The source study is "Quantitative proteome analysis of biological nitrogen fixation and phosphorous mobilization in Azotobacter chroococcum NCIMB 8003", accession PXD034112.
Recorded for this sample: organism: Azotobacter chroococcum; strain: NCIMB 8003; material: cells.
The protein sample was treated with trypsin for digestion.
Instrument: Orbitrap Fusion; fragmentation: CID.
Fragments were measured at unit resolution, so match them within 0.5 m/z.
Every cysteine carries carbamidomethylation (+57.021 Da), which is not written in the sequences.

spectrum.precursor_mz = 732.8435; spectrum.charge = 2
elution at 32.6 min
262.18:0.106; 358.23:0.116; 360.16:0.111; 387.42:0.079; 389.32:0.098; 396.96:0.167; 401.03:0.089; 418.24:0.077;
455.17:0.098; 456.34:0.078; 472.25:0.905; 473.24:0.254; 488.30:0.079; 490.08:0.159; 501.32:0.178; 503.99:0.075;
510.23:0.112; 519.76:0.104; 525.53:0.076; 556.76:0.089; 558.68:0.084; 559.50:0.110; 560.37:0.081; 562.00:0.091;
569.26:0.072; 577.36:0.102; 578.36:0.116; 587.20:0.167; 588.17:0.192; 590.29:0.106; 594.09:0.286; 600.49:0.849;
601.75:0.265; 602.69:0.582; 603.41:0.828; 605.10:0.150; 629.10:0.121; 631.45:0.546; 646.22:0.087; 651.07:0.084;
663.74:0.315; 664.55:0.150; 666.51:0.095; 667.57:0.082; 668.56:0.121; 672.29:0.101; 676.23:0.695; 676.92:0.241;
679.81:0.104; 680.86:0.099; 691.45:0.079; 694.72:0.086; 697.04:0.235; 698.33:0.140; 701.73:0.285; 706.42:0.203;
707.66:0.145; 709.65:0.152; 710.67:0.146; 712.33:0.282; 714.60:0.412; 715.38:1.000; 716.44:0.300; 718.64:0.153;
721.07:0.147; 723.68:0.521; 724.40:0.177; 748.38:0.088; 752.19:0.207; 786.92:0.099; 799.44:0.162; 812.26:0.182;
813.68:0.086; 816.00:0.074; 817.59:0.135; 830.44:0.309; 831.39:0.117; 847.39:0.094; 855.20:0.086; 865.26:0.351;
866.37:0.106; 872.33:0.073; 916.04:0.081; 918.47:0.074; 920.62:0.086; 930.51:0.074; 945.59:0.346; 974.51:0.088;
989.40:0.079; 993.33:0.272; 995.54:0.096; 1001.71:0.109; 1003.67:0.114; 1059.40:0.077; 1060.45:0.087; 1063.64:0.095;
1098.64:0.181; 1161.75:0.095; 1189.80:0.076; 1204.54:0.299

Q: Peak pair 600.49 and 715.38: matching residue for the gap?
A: Gap of 114.89 observed, consistent with residue mass 115.03 for aspartate (D).

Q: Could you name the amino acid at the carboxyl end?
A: R, that is, arginine.

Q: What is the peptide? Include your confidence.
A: LFGSDDDDKPAER
Confidence: 0.99

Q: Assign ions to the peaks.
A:
  358.23 y3-NH3 or y6++
  387.42 b4-H2O
  472.25 y4
  473.24 y4 iso1
  600.49 y5
  602.69 y11++
  676.23 y12++
  715.38 y6
  716.44 y6 iso1
  723.68 precursor-H2O++
  830.44 y7
  831.39 y7 iso1
  847.39 b8-H2O
  865.26 b8
  866.37 b8 iso1
  945.59 y8
  993.33 b9
  1060.45 y9
  1204.54 y11